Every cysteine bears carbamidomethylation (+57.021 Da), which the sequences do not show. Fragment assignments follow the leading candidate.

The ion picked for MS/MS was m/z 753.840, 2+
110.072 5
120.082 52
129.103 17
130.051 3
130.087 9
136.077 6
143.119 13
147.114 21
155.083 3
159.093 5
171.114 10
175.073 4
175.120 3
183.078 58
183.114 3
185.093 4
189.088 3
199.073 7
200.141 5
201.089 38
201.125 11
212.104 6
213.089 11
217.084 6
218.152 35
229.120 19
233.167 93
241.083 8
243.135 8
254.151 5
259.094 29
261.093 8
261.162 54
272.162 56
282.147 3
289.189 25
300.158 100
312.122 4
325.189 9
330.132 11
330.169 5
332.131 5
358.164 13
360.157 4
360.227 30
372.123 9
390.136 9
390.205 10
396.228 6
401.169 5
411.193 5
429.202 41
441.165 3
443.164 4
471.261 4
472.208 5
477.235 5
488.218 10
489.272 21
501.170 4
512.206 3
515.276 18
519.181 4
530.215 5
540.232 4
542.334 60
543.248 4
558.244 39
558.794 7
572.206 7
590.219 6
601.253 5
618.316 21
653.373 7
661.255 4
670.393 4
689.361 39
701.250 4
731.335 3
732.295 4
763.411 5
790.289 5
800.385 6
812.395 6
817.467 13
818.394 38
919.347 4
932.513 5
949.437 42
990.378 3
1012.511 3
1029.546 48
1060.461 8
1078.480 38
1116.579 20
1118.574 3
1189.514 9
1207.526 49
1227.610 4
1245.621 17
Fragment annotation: 300.158 b(3)+; 183.078 b(2)-H2O+; 272.162 a(3)+; 1207.526 y(11)+; 949.437 y(9)+; 429.202 b(4)+; 558.244 b(5)+; 1078.480 y(10)+; 201.089 b(2)+; 818.394 y(8)+; 218.152 y(2)+; 360.227 y(4)+; 259.094 internal EE; 289.189 y(3)+; 618.316 y(6)+; 147.114 y(1)+; 489.272 y(5)+; 229.120 internal VE; 129.103 y(1)-H2O+; 358.164 internal VEE; 143.119 internal AV-CO; 201.125 y(2)-NH3+; 330.132 internal EAE; 171.114 internal AV; 372.123 internal EEM-H2O; 130.087 y(1)-NH3+; 390.136 internal EEM; 1189.514 y(11)-H2O+; 1060.461 y(10)-H2O+; 261.093 internal EM; 241.083 internal EE-H2O; 800.385 y(8)-H2O+; 332.131 internal MEA; 200.141 y(2)-H2O+; 411.193 b(4)-H2O+; 401.169 internal AEEA; 312.122 internal EAE-H2O; 540.232 b(5)-H2O+; 519.181 internal EEME; 471.261 y(5)-H2O+; 130.051 b(1)+; 282.147 b(3)-H2O+
Likeliest peptide: (ac)-SAVEEMEAEEAAAK
Certainty: 99%
Next best: none close
Mods: acetylation on the N-terminus
Cleavages seen: 12 of 13
Protein match: Dickkopf-related protein 3 (DKK3, Q9UBP4)
Location: 67-80
Organism: Homo sapiens
Order not fixed by the main ion series: E7-A8

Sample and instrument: The sample comes from Homo sapiens. Proteins were digested with trypsin. Fragmentation method: HCD.